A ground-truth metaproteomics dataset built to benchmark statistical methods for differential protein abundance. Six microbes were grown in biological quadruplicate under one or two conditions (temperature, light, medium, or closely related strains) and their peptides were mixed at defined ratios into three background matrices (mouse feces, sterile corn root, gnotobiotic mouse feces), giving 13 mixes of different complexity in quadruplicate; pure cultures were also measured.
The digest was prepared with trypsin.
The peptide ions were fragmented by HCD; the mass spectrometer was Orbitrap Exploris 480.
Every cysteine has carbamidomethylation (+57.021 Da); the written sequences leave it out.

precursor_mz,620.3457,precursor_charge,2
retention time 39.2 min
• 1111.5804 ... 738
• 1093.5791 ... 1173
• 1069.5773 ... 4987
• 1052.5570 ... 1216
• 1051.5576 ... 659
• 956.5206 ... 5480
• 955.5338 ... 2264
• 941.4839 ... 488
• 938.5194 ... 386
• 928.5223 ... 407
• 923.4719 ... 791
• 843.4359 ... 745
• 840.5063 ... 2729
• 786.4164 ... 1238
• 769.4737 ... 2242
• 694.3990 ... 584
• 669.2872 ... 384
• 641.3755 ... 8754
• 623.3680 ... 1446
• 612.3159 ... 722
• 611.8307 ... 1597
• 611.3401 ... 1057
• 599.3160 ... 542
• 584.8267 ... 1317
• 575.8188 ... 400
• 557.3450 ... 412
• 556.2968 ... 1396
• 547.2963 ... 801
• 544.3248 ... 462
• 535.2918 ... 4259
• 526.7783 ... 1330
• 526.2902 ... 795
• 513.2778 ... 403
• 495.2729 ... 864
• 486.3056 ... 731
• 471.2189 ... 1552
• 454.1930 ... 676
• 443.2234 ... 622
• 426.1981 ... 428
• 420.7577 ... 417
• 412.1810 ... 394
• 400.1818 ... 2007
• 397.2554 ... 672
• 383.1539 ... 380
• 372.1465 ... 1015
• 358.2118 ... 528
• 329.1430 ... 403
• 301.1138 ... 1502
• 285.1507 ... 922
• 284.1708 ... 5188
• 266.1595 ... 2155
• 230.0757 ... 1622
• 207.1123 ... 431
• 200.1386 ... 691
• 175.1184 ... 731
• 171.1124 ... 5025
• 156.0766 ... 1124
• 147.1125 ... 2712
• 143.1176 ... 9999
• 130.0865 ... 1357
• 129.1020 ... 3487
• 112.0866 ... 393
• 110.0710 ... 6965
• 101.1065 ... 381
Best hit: AVNDAKPFIHK
Confidence: 99%
Not ruled out: none
Share of listed intensity explained: 87%
Cleavages seen: 10 of 10
Order not fixed by the main ion series: none
Peak identities:
y1+	147.1125
y2+	284.1708
y3+	397.2554
y4+	544.3248
y5+	641.3755
y6+	769.4737
y7+	840.5063
y7++	420.7577
y8+	955.5338
y9+	1069.5773
y9++	535.2918
y10++	584.8267
b2+	171.1124
b4+	400.1818
b5+	471.2189
b6+	599.3160
b8+	843.4359
b9+	956.5206
b10+	1093.5791
b10++	547.2963
y1-H2O+	129.1020
y1-NH3+	130.0865
y2-H2O+	266.1595
y9-H2O+	1051.5576
y9-NH3+	1052.5570
y9-H2O++	526.2902
y9-NH3++	526.7783
y10-H2O++	575.8188
b4-NH3+	383.1539
b5-NH3+	454.1930
a2+	143.1176
a5+	443.2234
a9+	928.5223
prec-H2O++	611.3401
prec-NH3++	611.8307
AK internal	200.1386
ND internal	230.0757
NDA internal	301.1138
VND internal	329.1430
PFI internal	358.2118
KPFI internal	486.3056
PFIH internal	495.2729
imm(K)	101.1065
imm(H)	110.0710